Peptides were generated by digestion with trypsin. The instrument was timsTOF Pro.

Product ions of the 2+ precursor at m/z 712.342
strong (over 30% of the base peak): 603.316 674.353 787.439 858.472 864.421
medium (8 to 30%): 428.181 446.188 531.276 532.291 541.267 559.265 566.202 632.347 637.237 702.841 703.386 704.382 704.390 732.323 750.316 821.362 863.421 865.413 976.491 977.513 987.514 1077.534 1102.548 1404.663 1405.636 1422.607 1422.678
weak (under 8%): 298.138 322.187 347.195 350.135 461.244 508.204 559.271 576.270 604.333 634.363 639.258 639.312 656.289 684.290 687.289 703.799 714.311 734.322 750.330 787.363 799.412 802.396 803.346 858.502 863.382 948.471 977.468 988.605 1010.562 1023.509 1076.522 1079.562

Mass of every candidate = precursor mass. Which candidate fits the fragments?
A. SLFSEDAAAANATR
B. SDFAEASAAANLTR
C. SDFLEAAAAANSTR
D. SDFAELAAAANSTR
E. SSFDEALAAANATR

SSFDEALAAANATR, labeled E. Series b and y, matched ions: 6 for A, 1 for B, 2 for C, 2 for D and 11 for E.

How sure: 99%
What each peak is: 347.195 y3 | 350.135 internal SFD | 461.244 y4 | 566.202 b5 | 603.316 y6 | 637.237 b6 | 674.353 y7 | 732.323 b7-H2O | 750.330 b7 | 787.439 y8 | 803.346 b8-H2O | 821.362 b8 | 858.472 y9 | 987.514 y10 | 1102.548 y11